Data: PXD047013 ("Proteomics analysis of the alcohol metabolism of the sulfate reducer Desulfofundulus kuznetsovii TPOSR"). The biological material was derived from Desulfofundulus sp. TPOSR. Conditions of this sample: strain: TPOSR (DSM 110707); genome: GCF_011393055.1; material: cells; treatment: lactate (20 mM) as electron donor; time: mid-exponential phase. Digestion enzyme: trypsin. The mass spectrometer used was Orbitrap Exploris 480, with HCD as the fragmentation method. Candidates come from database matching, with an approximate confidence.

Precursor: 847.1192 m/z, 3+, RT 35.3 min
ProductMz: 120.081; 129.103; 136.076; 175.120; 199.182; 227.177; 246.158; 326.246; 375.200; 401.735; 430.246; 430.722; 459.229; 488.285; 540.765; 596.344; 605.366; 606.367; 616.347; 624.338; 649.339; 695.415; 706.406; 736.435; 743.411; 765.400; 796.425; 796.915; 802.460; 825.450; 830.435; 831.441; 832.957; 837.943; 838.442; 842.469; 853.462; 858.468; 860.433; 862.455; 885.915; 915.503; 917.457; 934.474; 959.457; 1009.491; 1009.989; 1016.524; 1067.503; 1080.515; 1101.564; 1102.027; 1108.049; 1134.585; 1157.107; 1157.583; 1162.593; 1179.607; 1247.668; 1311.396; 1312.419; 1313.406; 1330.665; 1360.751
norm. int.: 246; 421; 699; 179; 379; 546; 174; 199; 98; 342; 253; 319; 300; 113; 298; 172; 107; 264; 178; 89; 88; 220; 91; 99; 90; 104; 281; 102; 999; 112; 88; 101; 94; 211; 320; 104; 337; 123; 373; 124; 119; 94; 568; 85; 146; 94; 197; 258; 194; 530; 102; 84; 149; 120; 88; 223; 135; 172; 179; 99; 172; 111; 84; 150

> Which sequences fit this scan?
LLVYEFPKQELVYGPM(ox)QIEAR - confident

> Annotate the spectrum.
y1 175.120; y2 246.158; y3 375.200; y4 488.285; y5 616.347; y7 860.433; y7(2+) 430.722; y8 917.457; y8(2+) 459.229; y9 1080.515; y9(2+) 540.765; b2 227.177; b3 326.246; b10 1247.668; b10(2+) 624.338; b11 1360.751; y8-CH4SO 853.462; y9-CH4SO 1016.524; y14-H2O(2+) 830.435; b14-H2O(2+) 831.441; a2 199.182; int(PKQEL) 596.344; int(PKQELV) 695.415; imm. F 120.081; imm. Y 136.076

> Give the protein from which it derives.
UPF0182 protein GFC01_09145 (GFC01_09145, A0A6N7IQT6, Desulfofundulus thermobenzoicus), residues 742 to 762; the same sequence is also encoded elsewhere (other genes: 1).

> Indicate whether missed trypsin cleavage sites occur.
1, namely after K8.

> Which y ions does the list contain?
y1, y2, y3, y4, y5, y7, y8 and y9.